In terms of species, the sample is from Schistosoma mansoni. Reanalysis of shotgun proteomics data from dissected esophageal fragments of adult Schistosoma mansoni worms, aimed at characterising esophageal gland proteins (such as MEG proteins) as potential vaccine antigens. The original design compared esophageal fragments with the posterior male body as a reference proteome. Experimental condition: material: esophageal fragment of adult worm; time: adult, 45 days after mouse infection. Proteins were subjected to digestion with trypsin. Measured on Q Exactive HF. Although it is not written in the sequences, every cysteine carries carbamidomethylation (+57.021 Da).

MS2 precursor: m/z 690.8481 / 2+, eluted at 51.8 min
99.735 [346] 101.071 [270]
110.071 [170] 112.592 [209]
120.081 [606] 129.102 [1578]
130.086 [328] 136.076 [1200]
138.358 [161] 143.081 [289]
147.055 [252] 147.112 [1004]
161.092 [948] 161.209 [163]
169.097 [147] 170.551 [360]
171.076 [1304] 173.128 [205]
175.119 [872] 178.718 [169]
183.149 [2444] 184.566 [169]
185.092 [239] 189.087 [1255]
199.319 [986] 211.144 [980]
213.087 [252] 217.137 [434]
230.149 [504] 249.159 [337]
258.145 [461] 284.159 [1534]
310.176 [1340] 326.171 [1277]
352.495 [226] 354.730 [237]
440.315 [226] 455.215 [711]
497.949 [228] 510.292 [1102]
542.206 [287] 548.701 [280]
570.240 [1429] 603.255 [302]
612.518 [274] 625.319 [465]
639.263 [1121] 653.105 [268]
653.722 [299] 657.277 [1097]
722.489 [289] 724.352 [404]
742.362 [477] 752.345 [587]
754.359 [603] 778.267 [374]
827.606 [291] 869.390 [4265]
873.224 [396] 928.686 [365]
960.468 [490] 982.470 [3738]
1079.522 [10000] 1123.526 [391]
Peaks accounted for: y1+ at 147.112; y2+ at 310.176; y4+ at 510.292; y5+ at 625.319; y6+ at 754.359; y7+ at 869.390; y8+ at 982.470; y9+ at 1079.522; b2+ at 189.087; y1-H2O+ at 129.102; y1-NH3+ at 130.086; b2-H2O+ at 171.076; b3-H2O+ at 284.159; a2+ at 161.092; int. LP-CO at 183.149; int. LP at 211.144; int. PLD at 326.171; int. PLDE at 455.215; int. PLDED at 570.240; immonium Y at 136.076
Best hit: TSLPLDEDSIYK
Match confidence: confident, 99%
Formula: C61H97N13O23
Calculated mass: 1379.6820 Da
Precursor error: -0.3 ppm
Bond coverage: 9 of 11
From protein: Transport and Golgi organization protein 1 (A0A3Q0KDP6)
Residues: 132-143
Taxon: Schistosoma mansoni
Residues the ladder does not order: T1-S2, S9-I10